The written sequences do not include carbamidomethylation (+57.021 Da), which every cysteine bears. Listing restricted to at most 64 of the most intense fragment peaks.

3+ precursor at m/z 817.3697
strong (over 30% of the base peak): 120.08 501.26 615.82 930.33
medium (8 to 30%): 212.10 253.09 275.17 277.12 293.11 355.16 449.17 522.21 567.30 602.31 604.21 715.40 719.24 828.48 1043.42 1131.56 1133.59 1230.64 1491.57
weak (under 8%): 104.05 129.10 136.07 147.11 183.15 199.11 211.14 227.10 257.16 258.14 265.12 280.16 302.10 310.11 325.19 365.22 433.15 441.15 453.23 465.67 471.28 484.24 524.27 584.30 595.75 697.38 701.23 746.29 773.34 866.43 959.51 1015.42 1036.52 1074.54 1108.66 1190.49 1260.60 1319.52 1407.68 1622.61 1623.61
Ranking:
  DHGMYDPNLFEGDMLLTPEQK [confident, 99%]
Mods: none
Theoretical neutral mass: 2449.0930 Da
Mass error: -2.3 ppm
Share of listed intensity explained: 68%
Cleavages seen: 17 of 20
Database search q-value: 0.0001
Observed mass: 2449.087 Da
Cleavage: one end was not made by the enzyme
Order not shown by the fragments: D1-H2, P7-N8, P18-E19
Peak labels: 147.11 = y1, 275.17 = y2, 501.26 = y4, 602.31 = y5, 715.40 = y6, 828.48 = y7, 959.51 = y8, 1074.54 = y9, 1131.56 = y10, 1260.60 = y11, 1407.68 = y12, 866.43 = y15(2+), 253.09 = b2, 310.11 = b3, 441.15 = b4, 604.21 = b5, 719.24 = b6, 930.33 = b8, 465.67 = b8(2+), 1043.42 = b9, 522.21 = b9(2+), 1190.49 = b10, 595.75 = b10(2+), 1319.52 = b11, 1491.57 = b13, 746.29 = b13(2+), 1622.61 = b14, 129.10 = y1-18, 257.16 = y2-18, 258.14 = y2-17, 484.24 = y4-17, 584.30 = y5-18, 697.38 = y6-18, 701.23 = b6-18, 1015.42 = b18-17(2+), 199.11 = int(TP), 212.10 = int(PN), 227.10 = int(PE), 277.12 = int(FE), 302.10 = int(EGD), 325.19 = int(PNL), 355.16 = int(PEQ), 449.17 = int(FEGD), 104.05 = immonium M, 120.08 = immonium F, 136.07 = immonium Y, 1623.61 = b14 isotope

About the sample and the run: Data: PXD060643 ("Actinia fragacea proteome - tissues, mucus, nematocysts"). The sample analysed here came from Actinia fragacea. Conditions of this sample: extract: SDT buffer protein extract, trypsin digest. The proteins had been digested by trypsin. The instrument was Q Exactive HF, and the fragmentation method was HCD.